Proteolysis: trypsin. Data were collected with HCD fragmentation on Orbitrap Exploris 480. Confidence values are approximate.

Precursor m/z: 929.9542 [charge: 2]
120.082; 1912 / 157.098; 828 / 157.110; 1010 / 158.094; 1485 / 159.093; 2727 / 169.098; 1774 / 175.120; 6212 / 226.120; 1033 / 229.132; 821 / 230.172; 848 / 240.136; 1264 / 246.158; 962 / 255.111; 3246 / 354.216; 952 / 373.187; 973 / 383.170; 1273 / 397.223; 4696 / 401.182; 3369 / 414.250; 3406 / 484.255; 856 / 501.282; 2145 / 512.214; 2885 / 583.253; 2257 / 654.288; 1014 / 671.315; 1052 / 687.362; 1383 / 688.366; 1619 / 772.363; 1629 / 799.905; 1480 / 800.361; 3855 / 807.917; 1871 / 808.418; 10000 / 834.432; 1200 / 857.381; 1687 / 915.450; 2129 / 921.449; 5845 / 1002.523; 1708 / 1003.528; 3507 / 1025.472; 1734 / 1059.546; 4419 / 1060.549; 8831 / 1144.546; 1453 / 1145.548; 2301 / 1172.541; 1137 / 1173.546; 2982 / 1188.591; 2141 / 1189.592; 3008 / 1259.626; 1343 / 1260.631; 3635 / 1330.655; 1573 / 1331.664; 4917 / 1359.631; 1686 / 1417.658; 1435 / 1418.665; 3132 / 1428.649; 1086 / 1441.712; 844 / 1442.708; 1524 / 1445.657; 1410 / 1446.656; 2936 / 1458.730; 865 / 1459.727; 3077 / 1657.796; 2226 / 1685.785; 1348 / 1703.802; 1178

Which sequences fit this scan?
(ac)-SDRQAAEGPAFWSPAAR
How sure: 99%

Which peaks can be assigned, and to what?
y1 +R at 175.120; y2 +A at 246.158; y4 +PA at 414.250; y5 +S at 501.282; y6 +W at 687.362; y7 +F at 834.432; y9 +PA at 1002.523; y10 +G at 1059.546; y11 +E at 1188.591; y12 +A at 1259.626; y13 +A at 1330.655; y14 +Q at 1458.730; y15^2+ +R at 807.917; b3 +(ac)-SDR at 401.182; b6 +QAA at 671.315; b7 +E at 800.361; b8 +G at 857.381; b10 +PA at 1025.472; b11 +F at 1172.541; b13 +WS at 1445.657; y1-18 at 157.110; y1-17 at 158.094; y2-17 at 229.132; y4-17 at 397.223; y5-17 at 484.255; b3-18 at 383.170; b4-17 at 512.214; b5-17 at 583.253; b6-17 at 654.288; a3 at 373.187; a7 at 772.363; a11 at 1144.546; a13 at 1417.658; int. PA at 169.098; int. GPA at 226.120; int. PAA at 240.136; imm. F at 120.082; imm. W at 159.093; y11 isotope at 1189.592